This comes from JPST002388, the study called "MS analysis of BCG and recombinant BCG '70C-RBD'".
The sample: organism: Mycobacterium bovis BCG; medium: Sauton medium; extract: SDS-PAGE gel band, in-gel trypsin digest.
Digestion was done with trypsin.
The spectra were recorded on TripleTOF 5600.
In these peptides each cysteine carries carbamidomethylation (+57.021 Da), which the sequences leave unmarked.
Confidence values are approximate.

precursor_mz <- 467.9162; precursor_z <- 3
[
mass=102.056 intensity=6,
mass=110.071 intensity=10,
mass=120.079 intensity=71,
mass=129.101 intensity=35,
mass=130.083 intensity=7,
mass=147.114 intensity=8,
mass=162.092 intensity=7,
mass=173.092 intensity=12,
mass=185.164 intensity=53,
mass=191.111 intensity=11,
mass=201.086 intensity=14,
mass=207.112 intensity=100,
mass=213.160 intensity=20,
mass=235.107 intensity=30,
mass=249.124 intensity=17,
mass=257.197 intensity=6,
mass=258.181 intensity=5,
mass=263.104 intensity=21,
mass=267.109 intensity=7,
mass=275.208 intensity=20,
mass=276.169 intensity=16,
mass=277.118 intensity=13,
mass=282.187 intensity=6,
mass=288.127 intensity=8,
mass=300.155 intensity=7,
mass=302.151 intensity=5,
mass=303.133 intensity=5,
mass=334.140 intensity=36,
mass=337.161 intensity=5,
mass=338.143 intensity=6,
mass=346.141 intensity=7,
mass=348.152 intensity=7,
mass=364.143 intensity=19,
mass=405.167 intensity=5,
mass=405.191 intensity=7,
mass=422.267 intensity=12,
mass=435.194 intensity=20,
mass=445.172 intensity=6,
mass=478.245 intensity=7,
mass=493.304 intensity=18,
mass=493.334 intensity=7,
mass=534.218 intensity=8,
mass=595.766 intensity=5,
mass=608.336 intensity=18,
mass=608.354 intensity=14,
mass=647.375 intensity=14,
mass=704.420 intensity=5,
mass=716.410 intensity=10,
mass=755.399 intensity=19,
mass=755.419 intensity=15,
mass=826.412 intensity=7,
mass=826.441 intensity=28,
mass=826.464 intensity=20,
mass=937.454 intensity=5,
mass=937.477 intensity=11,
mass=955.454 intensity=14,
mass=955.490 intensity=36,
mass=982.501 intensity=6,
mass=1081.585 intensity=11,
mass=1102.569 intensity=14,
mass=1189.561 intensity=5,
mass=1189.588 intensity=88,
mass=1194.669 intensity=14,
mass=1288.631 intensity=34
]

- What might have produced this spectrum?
  IVSFEAFDAFKK (confident, 99%)

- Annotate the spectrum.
  147.114 -> y1 | 275.208 -> y2 | 422.267 -> y3 | 493.304 -> y4 | 608.336 -> y5 | 755.399 -> y6 | 826.441 -> y7 | 955.490 -> y8 | 478.245 -> y8 2+ | 1102.569 -> y9 | 1189.588 -> y10 | 1288.631 -> y11 | 213.160 -> b2 | 129.101 -> y1-H2O | 130.083 -> y1-NH3 | 257.197 -> y2-H2O | 258.181 -> y2-NH3 | 937.477 -> y8-H2O | 282.187 -> b3-H2O | 185.164 -> a2 | 173.092 -> int EA-CO | 201.086 -> int EA | 207.112 -> int SF-CO | 235.107 -> int SF | 249.124 -> int FE-CO | 263.104 -> int FD | 276.169 -> int FK | 277.118 -> int FE | 334.140 -> int AFD | 346.141 -> int SFE-H2O | 348.152 -> int FEA | 364.143 -> int SFE | 102.056 -> Imm-E | 120.079 -> Imm-F

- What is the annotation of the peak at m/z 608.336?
  mz=608.336; ion=y5; description=the last 5 residues (DAFKK), charge 1+

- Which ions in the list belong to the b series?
  b2.